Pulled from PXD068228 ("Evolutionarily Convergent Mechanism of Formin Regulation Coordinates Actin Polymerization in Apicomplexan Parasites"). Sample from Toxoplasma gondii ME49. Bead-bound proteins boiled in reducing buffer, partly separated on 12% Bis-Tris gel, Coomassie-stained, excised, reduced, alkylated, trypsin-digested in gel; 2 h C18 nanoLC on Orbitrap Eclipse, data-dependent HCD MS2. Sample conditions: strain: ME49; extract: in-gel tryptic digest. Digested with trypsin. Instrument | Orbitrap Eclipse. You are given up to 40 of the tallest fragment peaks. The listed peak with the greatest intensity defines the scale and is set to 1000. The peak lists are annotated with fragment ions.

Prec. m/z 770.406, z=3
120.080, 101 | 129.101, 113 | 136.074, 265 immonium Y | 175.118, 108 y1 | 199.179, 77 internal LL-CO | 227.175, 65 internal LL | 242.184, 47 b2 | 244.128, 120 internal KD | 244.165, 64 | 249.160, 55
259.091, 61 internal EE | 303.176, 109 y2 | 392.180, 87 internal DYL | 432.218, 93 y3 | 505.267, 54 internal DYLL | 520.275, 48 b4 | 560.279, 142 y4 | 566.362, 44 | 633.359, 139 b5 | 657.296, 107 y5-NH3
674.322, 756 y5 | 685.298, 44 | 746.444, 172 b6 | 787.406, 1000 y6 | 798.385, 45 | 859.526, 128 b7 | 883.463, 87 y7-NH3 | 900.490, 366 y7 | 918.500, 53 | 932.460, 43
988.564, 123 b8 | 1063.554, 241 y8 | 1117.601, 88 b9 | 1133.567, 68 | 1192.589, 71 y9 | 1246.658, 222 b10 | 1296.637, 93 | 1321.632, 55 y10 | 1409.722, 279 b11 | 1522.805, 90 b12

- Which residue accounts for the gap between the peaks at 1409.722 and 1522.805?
  Between the peaks lies a gap of 113.083, matching leucine or isoleucine (L/I), for which the residue mass is 113.084.

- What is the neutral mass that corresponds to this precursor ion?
  Mass (neutral) 2308.196 Da, computed as (m/z − 1.00728) × 3.

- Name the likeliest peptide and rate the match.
  1. IKDYLLLEEEYILNQEQR | 99%